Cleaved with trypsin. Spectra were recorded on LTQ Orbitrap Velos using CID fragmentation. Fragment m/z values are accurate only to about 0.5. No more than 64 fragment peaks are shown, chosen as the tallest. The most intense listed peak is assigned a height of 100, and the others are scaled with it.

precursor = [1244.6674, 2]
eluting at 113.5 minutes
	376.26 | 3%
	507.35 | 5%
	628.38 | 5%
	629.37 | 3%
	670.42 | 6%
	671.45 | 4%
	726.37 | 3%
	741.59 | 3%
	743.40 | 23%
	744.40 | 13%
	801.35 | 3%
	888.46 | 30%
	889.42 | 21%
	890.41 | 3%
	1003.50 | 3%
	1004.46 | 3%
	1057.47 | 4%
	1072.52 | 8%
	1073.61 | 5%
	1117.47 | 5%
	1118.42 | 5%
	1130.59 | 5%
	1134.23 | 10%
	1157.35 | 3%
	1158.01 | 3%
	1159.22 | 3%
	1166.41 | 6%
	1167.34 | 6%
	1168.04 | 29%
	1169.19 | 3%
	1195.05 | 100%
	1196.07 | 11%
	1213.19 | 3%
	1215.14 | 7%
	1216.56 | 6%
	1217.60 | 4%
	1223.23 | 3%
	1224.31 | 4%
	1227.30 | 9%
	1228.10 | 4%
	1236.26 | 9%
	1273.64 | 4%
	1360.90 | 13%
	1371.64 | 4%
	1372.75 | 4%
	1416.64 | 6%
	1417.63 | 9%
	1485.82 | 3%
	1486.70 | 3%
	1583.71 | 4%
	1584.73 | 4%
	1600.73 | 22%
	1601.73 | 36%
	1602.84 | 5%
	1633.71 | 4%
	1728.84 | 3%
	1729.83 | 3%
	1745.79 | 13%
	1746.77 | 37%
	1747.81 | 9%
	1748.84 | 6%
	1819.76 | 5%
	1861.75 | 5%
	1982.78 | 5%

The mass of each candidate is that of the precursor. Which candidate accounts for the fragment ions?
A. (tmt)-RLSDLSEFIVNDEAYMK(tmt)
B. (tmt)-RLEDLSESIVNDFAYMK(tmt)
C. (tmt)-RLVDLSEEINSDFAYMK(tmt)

B. b and y ion matches: 6 for A, 20 for B and 12 for C.

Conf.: 99%
Annotated peaks:
376.26: y1
507.35: y2
628.38: b3
670.42: y3
726.37: b4-NH3
743.40: b4
744.40: b4 isotope
888.46: y5
889.42: y5 isotope
1003.50: y6
1072.52: b7
1073.61: b7 isotope
1117.47: y7
1216.56: y8
1217.60: y8 isotope
1371.64: b10
1416.64: y10
1485.82: b11
1486.70: b11 isotope
1583.71: b12-NH3
1584.73: b12-NH3 isotope
1600.73: b12
1728.84: y13-NH3
1745.79: y13